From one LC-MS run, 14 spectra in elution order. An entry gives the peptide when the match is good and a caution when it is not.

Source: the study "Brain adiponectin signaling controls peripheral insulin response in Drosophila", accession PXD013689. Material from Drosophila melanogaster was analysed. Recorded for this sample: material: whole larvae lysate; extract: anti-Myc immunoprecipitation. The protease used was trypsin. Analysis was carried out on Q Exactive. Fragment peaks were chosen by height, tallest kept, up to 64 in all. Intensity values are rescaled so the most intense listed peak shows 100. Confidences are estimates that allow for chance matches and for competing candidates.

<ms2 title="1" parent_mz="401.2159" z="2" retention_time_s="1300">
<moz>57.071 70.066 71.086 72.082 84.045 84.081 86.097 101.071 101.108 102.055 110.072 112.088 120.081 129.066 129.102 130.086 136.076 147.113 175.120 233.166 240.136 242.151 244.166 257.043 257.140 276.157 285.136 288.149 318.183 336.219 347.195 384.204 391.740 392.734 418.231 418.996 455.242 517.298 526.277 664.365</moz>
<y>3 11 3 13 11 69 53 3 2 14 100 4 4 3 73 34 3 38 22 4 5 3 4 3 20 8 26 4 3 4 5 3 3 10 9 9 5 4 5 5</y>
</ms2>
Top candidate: HFVAAEK - 99%
Protein match: Short-chain dehydrogenase/reductase 3 (Ldsdh1, Q8SWZ9)
Peak identities:
ion	m/z
y1	147.113
y2	276.157
y3	347.195
y4	418.231
y5	517.298
y6	664.365
b2	285.136
b3	384.204
b4	455.242
b5	526.277
y1-H2O	129.102
y1-NH3	130.086
a2	257.140
int. VAA	242.151
int. FVA	318.183
immonium V	72.082
immonium E-H2O	84.045
immonium K-NH3	84.081
immonium K	101.108
immonium E	102.055
immonium H	110.072
immonium F	120.081

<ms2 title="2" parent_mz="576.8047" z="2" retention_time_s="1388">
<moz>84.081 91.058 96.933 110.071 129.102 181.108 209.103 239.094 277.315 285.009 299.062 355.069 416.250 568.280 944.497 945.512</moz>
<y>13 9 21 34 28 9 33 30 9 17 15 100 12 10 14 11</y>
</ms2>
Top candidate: HAASAPTTPTAK - 60% / none of these - 40%
Peak identities:
ion	m/z
y4	416.250
y10	944.497
b2	209.103
y1-H2O	129.102
a2	181.108
precursor-NH3²⁺	568.280
immonium K-NH3	84.081
immonium H	110.071

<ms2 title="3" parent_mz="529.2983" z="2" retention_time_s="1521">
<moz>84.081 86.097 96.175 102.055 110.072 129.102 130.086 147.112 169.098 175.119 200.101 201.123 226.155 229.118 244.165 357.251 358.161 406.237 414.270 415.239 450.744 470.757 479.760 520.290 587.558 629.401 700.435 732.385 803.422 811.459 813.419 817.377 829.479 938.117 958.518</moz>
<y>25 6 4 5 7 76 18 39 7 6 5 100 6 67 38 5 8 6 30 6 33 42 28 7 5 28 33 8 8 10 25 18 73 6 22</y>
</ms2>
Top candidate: VEEASKGPLK - 99%
Protein match: Glyceraldehyde-3-phosphate dehydrogenase 1 (Gapdh1, P07486)
Peak identities:
ion	m/z
y1	147.112
y3	357.251
y4	414.270
y6	629.401
y7	700.435
y8	829.479
y8²⁺	415.239
y9	958.518
y9²⁺	479.760
b2	229.118
b3	358.161
y1-H2O	129.102
y1-NH3	130.086
y8-H2O	811.459
y8-H2O²⁺	406.237
y9-H2O²⁺	470.757
a2	201.123
precursor-H2O²⁺	520.290
immonium K-NH3	84.081
immonium L/I	86.097
immonium E	102.055

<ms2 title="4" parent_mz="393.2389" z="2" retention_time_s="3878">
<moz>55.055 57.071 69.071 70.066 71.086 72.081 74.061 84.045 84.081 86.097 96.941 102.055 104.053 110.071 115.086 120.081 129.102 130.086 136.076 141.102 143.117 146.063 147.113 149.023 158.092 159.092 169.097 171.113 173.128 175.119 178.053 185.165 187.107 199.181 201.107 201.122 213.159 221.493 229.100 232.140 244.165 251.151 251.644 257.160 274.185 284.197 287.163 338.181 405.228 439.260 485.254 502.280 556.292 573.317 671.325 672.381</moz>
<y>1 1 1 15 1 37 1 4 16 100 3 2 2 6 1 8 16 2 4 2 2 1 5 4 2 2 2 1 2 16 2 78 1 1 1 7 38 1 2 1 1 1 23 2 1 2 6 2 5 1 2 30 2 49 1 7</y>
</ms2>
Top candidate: LVAPMVR - 99%
Peak identities:
ion	m/z
y1	175.119
y2	274.185
y3	405.228
y4	502.280
y4²⁺	251.644
y5	573.317
y5²⁺	287.163
y6	672.381
b2	213.159
b3	284.197
y1-NH3	158.092
y2-NH3	257.160
y4-NH3	485.254
y5-NH3	556.292
a2	185.165
int. AP-CO	141.102
int. VA-CO	143.117
int. AP	169.097
int. VA	171.113
int. PM-CO	201.107
int. PM	229.100
immonium P	70.066
immonium V	72.081
immonium L/I	86.097
immonium M	104.053

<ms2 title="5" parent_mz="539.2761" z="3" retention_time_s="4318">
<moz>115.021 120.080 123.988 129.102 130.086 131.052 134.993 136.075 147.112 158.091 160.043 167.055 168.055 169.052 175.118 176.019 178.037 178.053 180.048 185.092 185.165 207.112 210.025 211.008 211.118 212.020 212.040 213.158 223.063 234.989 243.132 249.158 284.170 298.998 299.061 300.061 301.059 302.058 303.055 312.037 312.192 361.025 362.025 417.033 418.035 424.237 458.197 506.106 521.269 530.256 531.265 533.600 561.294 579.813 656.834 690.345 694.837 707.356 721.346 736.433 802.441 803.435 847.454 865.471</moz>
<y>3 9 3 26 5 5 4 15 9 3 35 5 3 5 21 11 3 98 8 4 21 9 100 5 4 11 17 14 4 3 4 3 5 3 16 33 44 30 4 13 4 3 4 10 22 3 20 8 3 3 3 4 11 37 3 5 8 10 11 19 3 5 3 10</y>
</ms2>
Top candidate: ARDDAREQLGISER - 90%
Peak identities:
ion	m/z
y1	175.118
y5	561.294
y7	802.441
y10²⁺	579.813
y12²⁺	694.837
b4	458.197
b12²⁺	656.834
b13²⁺	721.346
y1-NH3	158.091
b2-NH3	211.118
precursor-NH3³⁺	533.600

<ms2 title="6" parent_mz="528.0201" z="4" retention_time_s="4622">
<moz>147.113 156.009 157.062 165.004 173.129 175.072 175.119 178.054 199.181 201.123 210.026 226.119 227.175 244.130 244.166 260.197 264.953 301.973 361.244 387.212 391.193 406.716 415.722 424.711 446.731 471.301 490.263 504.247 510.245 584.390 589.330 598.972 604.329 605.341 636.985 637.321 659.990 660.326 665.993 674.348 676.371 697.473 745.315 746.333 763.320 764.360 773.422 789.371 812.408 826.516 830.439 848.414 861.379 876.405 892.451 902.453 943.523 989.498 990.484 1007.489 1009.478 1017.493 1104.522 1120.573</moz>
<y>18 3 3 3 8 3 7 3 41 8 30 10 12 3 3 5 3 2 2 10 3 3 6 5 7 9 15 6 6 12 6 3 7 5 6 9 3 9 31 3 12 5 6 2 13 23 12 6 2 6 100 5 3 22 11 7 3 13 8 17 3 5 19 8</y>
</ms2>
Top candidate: ISDSDRTTILDKC(cam)NETIK - 99%
Protein match: Heat shock 70 kDa protein cognate 4 (Hsc70-4, P11147)
Peak identities:
ion	m/z
y1	147.113
y2	260.197
y3	361.244
y5	604.329
y6	764.360
y7	892.451
y7²⁺	446.731
y8	1007.489
y8²⁺	504.247
y9	1120.573
y16³⁺	636.985
y17³⁺	665.993
b2	201.123
b8	876.405
b9	989.498
a2	173.129
a8	848.414
y16³⁺+i	637.321

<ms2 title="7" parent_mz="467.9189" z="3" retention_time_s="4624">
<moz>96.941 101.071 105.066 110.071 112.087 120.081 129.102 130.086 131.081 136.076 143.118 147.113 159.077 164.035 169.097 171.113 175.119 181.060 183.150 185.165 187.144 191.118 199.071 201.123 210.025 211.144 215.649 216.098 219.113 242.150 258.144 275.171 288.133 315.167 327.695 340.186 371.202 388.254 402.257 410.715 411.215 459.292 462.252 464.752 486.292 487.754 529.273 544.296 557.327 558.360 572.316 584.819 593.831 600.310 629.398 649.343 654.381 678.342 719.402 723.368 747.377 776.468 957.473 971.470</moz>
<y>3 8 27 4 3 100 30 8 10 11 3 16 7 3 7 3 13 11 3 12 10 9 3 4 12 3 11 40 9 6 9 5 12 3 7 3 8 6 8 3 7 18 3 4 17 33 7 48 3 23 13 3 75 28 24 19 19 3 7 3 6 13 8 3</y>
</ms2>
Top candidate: SQVISQLEDARR - 90%
Protein match: Paramyosin, long form (Prm, P35415)
Peak identities:
ion	m/z
y1	175.119
y3	402.257
y8²⁺	487.754
y9²⁺	544.296
y10²⁺	593.831
b2	216.098
b3	315.167
y6-H2O²⁺	371.202
y8-NH3	957.473
y11-NH3²⁺	649.343
b2-NH3	199.071
immonium Q	101.071
immonium R-NH3	112.087

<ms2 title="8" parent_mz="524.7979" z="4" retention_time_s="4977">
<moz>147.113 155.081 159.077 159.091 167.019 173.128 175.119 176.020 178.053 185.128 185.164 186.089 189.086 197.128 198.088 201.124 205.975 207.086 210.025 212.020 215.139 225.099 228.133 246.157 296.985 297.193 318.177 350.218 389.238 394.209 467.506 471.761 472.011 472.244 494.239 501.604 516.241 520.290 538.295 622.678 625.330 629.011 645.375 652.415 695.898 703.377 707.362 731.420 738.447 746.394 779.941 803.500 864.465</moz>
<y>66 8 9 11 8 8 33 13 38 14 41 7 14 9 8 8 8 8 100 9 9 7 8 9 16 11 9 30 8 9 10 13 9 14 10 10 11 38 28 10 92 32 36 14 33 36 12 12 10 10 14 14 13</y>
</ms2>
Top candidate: IVHSTPATDDKKLQSSLKK - 90%
Protein match: Transcription factor BTF3 (bic, Q9U9Q7)
Peak identities:
ion	m/z
y1	147.113
y7	803.500
y11²⁺	645.375
y12²⁺	695.898
y13²⁺	731.420
y14²⁺	779.941
y14³⁺	520.290
y17⁴⁺	471.761
b3	350.218
b5	538.295
b6²⁺	318.177
a2	185.164
y17⁴⁺+i	472.011

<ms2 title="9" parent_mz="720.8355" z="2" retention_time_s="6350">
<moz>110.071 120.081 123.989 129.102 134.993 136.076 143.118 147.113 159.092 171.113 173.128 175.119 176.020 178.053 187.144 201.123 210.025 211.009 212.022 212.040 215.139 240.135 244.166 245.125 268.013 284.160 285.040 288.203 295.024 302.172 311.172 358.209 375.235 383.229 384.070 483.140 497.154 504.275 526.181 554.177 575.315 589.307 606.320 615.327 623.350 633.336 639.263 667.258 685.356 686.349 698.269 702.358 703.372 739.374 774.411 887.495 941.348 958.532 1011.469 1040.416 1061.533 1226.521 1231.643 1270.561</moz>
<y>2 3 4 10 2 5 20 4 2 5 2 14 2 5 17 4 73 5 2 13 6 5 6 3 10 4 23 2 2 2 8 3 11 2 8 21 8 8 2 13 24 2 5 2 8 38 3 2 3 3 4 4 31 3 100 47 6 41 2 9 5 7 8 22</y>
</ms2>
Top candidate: TLSVVNEMC(cam)EMK - 90%
Protein match: Ribosome biogenesis protein BRX1 homolog (CG11583, Q9VZE6)
Peak identities:
ion	m/z
y1	147.113
y5	698.269
y7	941.348
y8	1040.416
y10	1226.521
b2	215.139
b3	302.172
y1-H2O	129.102
b3-H2O	284.160
b4-H2O	383.229
a2	187.144

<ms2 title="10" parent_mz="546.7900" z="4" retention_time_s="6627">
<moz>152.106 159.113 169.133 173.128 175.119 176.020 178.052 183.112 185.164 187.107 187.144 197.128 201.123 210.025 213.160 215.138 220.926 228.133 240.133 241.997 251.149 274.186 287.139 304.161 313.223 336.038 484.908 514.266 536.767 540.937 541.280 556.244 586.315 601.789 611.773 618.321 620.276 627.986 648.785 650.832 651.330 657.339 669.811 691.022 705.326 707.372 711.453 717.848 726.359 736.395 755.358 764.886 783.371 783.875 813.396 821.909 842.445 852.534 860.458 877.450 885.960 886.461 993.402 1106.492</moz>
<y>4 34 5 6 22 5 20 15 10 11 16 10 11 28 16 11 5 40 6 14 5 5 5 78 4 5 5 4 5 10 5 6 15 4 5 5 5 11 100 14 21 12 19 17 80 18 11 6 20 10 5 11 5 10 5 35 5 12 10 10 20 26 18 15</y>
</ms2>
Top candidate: LTAQKNDLENQLRDIQER - 99%
Peak identities:
ion	m/z
y1	175.119
y2	304.161
y9²⁺	586.315
y10²⁺	650.832
y11²⁺	707.372
y12²⁺	764.886
y13²⁺	821.909
y14²⁺	885.960
y16³⁺	657.339
y17³⁺	691.022
b2	215.138
y2-NH3	287.139
y13-NH3²⁺	813.396
y14-NH3²⁺	877.450
b2-H2O	197.128
a2	187.144
y10²⁺+i	651.330
y14²⁺+i	886.461

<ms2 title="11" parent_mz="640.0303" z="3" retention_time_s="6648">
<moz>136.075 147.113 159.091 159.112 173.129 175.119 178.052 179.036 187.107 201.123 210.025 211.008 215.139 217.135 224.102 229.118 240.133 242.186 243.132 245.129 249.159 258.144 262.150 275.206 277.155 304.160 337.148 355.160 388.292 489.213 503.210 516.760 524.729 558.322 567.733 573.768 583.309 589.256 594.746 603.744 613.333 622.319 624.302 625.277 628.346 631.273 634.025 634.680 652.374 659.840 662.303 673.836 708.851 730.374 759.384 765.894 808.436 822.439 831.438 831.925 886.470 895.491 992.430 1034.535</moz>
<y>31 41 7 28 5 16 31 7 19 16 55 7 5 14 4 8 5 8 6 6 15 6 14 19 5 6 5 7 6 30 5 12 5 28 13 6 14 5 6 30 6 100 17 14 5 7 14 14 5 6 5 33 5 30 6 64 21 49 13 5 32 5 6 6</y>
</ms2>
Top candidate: RRESSTSVESQVIALKK - 90%
Protein match: Protein smoothened (smo, P91682)
Peak identities:
ion	m/z
y1	147.113
y2	275.206
y3	388.292
b9²⁺	516.760
b11²⁺	624.302
b12²⁺	673.836
b13²⁺	730.374
b14²⁺	765.894
b15²⁺	822.439
b16²⁺	886.470
precursor-H2O³⁺	634.025

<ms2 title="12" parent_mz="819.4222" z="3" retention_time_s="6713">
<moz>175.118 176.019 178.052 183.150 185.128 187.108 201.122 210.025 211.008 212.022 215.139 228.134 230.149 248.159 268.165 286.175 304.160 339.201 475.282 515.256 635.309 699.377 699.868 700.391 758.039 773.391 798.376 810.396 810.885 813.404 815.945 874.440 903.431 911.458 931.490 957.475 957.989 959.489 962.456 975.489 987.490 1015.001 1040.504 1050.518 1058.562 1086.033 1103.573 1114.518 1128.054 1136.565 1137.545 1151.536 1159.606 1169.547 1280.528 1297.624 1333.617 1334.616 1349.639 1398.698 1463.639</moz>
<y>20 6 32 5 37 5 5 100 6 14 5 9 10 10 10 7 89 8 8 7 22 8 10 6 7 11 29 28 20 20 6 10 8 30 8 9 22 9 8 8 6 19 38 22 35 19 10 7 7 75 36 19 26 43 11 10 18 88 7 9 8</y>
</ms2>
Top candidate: AITAADRPYVTKEELYC(cam)NLTK - 99%
Protein match: Spectrin alpha chain (alpha-Spec, P13395)
Peak identities:
ion	m/z
y2	248.159
y4	475.282
y5	635.309
y6	798.376
y7	911.458
y8	1040.504
y9	1169.547
y10	1297.624
y11	1398.698
y15²⁺	957.475
y16²⁺	1015.001
y17²⁺	1050.518
y18²⁺	1086.033
y19²⁺	1136.565
y19³⁺	758.039
b2	185.128
b3	286.175
b7	699.377
b9	959.489
b10	1058.562
b11	1159.606
b14²⁺	773.391
y2-H2O	230.149
y9-H2O	1151.536
y19-NH3²⁺	1128.054
b3-H2O	268.165
b4-H2O	339.201
b13-H2O²⁺	699.868
a9	931.490
precursor-H2O³⁺	813.404
int. VT	201.122
int. IT	215.139
int. NL	228.134

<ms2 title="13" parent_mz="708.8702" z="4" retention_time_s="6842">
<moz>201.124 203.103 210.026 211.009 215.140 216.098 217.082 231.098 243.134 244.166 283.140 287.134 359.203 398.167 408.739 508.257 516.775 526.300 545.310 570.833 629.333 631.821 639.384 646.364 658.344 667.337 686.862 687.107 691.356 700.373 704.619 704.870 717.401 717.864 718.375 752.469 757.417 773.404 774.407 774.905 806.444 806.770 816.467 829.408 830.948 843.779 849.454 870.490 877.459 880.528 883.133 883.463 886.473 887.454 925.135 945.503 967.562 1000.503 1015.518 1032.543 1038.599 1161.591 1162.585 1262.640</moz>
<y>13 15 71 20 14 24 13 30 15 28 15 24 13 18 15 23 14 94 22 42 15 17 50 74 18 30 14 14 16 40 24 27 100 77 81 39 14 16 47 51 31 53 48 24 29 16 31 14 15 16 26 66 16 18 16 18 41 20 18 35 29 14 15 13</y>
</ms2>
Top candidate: ANTELEEKEKLLTATESEVATQNRK - 99%
Protein match: Tropomyosin-2 (Tm2, P09491)
Peak identities:
ion	m/z
y4	545.310
y5	646.364
y6	717.401
y6²⁺	359.203
y7	816.467
y7²⁺	408.739
y8	945.503
y9	1032.543
y9²⁺	516.775
y10	1161.591
y11	1262.640
y11²⁺	631.821
y12²⁺	667.337
y13²⁺	717.864
y14²⁺	774.407
y15²⁺	830.948
y21³⁺	806.444
y22³⁺	849.454
y23³⁺	883.133
b3	287.134
y5-NH3	629.333
y6-NH3	700.373
y9-NH3	1015.518
y9-NH3²⁺	508.257
y12-H2O²⁺	658.344
y16-NH3²⁺	886.473
b4-H2O	398.167
b12-NH3²⁺	691.356
b18-NH3²⁺	1000.503
precursor-NH3⁴⁺	704.619
int. TE-CO	203.103
int. LT	215.140
int. NT	216.098
int. ES	217.082
int. TE	231.098
int. EL	243.134
precursor-NH3⁴⁺+i	704.870
y14²⁺+i	774.905
y23³⁺+i	883.463
y10+i	1162.585

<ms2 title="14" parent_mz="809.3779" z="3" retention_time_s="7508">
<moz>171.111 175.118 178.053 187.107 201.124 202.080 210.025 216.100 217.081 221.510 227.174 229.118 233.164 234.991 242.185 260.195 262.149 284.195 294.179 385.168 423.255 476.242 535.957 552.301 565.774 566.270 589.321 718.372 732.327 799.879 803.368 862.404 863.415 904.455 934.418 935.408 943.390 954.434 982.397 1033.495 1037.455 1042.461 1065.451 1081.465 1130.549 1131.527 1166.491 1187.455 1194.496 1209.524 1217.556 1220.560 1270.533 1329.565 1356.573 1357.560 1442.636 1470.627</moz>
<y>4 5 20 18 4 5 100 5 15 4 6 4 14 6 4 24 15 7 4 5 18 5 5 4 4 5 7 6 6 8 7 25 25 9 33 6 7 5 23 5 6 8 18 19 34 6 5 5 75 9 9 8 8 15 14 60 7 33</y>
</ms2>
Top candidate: GESLDHDDLVQSPEWEIVDSR - 99%
Peak identities:
ion	m/z
y1	175.118
y2	262.149
y4	476.242
y5	589.321
y6	718.372
y7	904.455
y8	1033.495
y9	1130.549
y9²⁺	565.774
y10	1217.556
b9	982.397
b10	1081.465
b11	1209.524
y16-NH3²⁺	954.434
precursor-H2O³⁺	803.368